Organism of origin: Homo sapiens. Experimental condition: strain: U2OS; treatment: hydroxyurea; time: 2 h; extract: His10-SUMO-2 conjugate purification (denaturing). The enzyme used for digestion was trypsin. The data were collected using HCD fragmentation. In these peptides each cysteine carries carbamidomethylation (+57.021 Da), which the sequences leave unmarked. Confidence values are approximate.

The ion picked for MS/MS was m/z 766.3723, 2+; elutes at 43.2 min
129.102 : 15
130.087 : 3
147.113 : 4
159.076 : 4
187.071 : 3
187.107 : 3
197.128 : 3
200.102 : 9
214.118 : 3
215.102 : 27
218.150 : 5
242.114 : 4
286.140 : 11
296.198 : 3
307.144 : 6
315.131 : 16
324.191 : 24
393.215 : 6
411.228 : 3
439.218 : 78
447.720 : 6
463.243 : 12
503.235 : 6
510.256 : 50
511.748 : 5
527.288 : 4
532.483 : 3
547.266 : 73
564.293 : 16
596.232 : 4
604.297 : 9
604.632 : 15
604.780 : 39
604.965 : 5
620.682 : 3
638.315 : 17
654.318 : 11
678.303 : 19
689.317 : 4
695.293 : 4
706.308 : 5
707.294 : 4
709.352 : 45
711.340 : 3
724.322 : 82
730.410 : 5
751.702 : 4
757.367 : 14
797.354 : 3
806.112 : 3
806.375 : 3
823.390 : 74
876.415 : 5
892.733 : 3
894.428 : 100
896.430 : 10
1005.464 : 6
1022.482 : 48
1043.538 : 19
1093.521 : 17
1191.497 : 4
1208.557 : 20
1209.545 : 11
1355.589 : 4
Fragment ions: {"147.113": "y1", "307.144": "y2", "463.243": "y3", "564.293": "y4", "724.322": "y5", "823.390": "y6", "894.428": "y7", "447.720": "y7++", "1022.482": "y8", "511.748": "y8++", "1093.521": "y9", "547.266": "y9++", "1208.557": "y10", "604.780": "y10++", "654.318": "y11++", "324.191": "b3", "439.218": "b4", "510.256": "b5", "638.315": "b6", "709.352": "b7", "129.102": "y1-H2O", "130.087": "y1-NH3", "706.308": "y5-H2O", "707.294": "y5-NH3", "806.375": "y6-NH3", "876.415": "y7-H2O", "1005.464": "y8-NH3", "503.235": "y8-NH3++", "604.297": "b11-H2O++", "197.128": "a2", "296.198": "a3", "757.367": "precursor-H2O++", "159.076": "int(DA-CO)", "187.071": "int(DA)", "187.107": "int(VD-CO)", "200.102": "int(AQ)", "215.102": "int(VD)", "286.140": "int(VDA)", "315.131": "int(DAQ)"}
Suggested sequence: [Gln->pyro-Glu]-QIVDAQAVCTRCK (99%)
PTMs: cyclisation to pyroglutamate on the N-terminus
Molecular formula: C62H106N20O21S2
Error: +1.2 ppm
Protein: Protein PML (PML, P29590)
Position in protein: 121-133
Taxon: Homo sapiens
Measured neutral mass: 1530.730 Da
Stretches of unproven order: Q1-I2